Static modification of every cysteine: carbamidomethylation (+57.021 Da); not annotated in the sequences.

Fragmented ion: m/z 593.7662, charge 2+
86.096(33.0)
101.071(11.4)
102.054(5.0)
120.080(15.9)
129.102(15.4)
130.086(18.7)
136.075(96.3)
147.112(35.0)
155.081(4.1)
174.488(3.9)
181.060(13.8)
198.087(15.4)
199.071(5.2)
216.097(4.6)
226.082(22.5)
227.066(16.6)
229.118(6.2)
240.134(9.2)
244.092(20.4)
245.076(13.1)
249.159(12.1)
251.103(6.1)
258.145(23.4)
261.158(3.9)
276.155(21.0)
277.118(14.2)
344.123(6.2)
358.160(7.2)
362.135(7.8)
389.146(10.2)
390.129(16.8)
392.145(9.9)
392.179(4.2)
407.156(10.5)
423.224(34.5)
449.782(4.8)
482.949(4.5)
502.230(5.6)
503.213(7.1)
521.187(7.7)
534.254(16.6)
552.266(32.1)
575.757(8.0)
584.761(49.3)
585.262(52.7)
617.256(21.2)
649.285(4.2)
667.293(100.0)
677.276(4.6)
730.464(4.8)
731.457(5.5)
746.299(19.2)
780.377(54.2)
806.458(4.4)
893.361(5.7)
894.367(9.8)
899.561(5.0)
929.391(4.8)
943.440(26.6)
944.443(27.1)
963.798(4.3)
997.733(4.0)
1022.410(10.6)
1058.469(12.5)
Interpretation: QDYLDEFEK [99%]
Modified residues: none | Calculated mass: 1185.5190 Da | Bonds covered: 8 of 8 | Source protein: CRISPR-associated endonuclease Cas9 (cas9, A0A2M8M9S1) | Neutral mass: 1185.518 Da | Stretches of unproven order: none
Labelled peaks: 86.096 imm. L/I; 101.071 a1; 102.054 imm. E; 120.080 imm. F; 129.102 y1-H2O; 130.086 y1-NH3; 136.075 imm. Y; 147.112 y1; 216.097 a2; 226.082 b2-H2O; 227.066 b2-NH3; 229.118 LD internal; 244.092 b2; 245.076 DE internal; 258.145 y2-H2O; 276.155 y2; 277.118 EF internal; 358.160 LDE internal; 389.146 b3-H2O; 390.129 b3-NH3; 392.145 DEF internal; 392.179 DYL internal; 407.156 b3; 423.224 y3; 502.230 b4-H2O; 503.213 b4-NH3; 521.187 DEFE internal; 534.254 y4-H2O; 552.266 y4; 584.761 p-H2O 2+; 585.262 p-H2O 2+ M+1; 617.256 b5-H2O; 649.285 y5-H2O; 667.293 y5; 746.299 b6-H2O; 780.377 y6; 893.361 b7-H2O; 943.440 y7; 944.443 y7 M+1; 1022.410 b8-H2O; 1058.469 y8

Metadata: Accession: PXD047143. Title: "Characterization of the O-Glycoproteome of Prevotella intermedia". Origin (species): Prevotella intermedia ATCC 25611 = DSM 20706. Sample details: strain: ATCC 25611. The proteins were cleaved with trypsin. The instrument in this experiment was Orbitrap Fusion Lumos.